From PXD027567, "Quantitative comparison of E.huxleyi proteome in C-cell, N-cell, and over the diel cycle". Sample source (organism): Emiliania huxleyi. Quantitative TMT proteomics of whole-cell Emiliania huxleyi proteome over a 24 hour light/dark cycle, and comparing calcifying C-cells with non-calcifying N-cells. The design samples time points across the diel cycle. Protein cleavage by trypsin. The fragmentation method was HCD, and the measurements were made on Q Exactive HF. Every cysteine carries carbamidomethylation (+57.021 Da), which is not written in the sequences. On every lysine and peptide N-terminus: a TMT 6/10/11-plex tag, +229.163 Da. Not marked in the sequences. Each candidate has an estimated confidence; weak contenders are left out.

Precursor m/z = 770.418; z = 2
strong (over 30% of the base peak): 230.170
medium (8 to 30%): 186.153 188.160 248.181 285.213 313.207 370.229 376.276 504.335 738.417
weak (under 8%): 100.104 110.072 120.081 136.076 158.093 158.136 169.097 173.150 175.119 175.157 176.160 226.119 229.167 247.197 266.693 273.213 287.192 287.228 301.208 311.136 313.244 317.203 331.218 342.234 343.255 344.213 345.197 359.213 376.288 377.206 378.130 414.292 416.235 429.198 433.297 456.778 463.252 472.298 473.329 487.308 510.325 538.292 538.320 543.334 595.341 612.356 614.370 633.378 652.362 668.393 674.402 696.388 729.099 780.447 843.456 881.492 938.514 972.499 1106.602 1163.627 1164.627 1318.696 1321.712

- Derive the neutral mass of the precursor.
  The value is 1538.821 Da, the product of (m/z − 1.00728) and 2.

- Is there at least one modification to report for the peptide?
  Yes, list oxidation on M1.

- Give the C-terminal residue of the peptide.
  K, lysine.

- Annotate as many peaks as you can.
  immonium F at 120.081 | intact tag at 230.170 | b2-CH4SO at 370.229 | y1 at 376.276 | b1 at 377.206 | y2-NH3 at 487.308 | y2 at 504.335 | b4-CH4SO at 538.320 | b5-CH4SO at 595.341 | y3 at 633.378 | b6-CH4SO at 696.388 | precursor-CH4SO++ at 738.417 | y4 at 780.447 | b7-CH4SO at 843.456 | y5 at 881.492 | y6 at 938.514 | b8-CH4SO at 972.499 | y8 at 1106.602 | y9 at 1163.627 | y9 isotope at 1164.627

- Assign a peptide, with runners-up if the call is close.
  1. M(+15.99)GPAGTFEQK, probability 99%